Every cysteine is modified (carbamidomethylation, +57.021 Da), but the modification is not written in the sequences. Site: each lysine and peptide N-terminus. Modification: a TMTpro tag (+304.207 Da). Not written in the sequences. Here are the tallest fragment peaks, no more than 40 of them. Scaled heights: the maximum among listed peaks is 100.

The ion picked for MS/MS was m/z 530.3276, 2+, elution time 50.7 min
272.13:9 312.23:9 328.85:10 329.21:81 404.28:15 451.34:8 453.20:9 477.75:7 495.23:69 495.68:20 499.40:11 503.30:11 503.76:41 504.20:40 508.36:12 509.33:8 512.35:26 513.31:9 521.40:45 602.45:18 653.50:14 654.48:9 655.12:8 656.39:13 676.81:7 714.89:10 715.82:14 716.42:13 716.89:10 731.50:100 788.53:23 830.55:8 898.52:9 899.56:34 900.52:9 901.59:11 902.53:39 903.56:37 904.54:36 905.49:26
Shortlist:
#1 VVVEGPR, probability 0.95
Monoisotopic mass: 1058.6409 Da | Mass error: -0.2 ppm | Matched intensity: 38% | Residues whose order the peaks leave open: P6-R7
Peak labels:
m/z 272.13: y_2 +PR
m/z 329.21: y_3 +G
m/z 656.39: y_6 +VVE
m/z 328.85: y_6 2+
m/z 404.28: b_1 +V
m/z 503.30: b_2 +V
m/z 602.45: b_3 +V
m/z 731.50: b_4 +E
m/z 788.53: b_5 +G
m/z 312.23: y_3-NH3
m/z 521.40: p-H2O 2+

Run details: Species sampled: Streptomyces formicae. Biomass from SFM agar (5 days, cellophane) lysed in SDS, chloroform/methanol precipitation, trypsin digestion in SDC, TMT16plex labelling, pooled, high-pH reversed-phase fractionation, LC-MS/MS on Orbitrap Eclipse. Sample details: material: whole-cell biomass; medium: SFM agar; time: 5 days growth. Digestion of the proteins employed trypsin. Spectra were recorded on Orbitrap Eclipse using CID fragmentation. Fragment tolerance: 0.5 m/z.